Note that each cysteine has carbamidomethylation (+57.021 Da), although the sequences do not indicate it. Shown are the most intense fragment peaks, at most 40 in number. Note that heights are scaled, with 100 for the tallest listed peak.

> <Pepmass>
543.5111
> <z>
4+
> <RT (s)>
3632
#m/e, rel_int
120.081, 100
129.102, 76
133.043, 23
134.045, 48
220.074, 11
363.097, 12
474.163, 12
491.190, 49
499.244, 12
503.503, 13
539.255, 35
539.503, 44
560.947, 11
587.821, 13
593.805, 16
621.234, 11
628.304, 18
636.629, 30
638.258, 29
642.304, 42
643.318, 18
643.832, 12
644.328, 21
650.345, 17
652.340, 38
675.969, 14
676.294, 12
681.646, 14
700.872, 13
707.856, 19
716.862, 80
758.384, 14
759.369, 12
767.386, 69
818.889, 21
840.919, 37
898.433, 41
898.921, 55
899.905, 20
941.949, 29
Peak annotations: [(120.081, "immonium F"), (716.862, "y11^2"), (767.386, "y12^2"), (491.190, "b4"), (134.045, "y1"), (539.503, "prec-NH3^4 iso1"), (642.304, "b15^3"), (898.433, "y14^2"), (652.340, "y10^2"), (840.919, "y13^2"), (539.255, "prec-NH3^4"), (638.258, "b5"), (941.949, "y15^2"), (133.043, "immonium C(cam)"), (707.856, "y11-H2O^2"), (628.304, "y15^3"), (758.384, "y12-H2O^2"), (681.646, "y16^3"), (587.821, "y9^2"), (643.832, "y10-NH3^2"), (474.163, "b4-NH3"), (363.097, "internal CSD"), (560.947, "y13^3"), (621.234, "b5-NH3")]
Peptide call: KCSDFTEEICRRVKDLD (confident)
Cleavages seen: 10 of 16
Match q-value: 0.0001
Protein match: Isocitrate dehydrogenase [NAD] subunit alpha, mitochondrial (IDH3A, P50213)
Residues: 350-366
Species: Homo sapiens
Neutral mass: 2170.015 Da

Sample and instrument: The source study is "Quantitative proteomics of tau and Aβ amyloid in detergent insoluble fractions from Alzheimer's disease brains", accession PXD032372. Organism of origin: Homo sapiens. Sample details: material: frontal cortex; clinical group: Alzheimer's disease. Proteolytic enzyme: Lys-N. Spectra from Orbitrap Eclipse, fragmentation method HCD.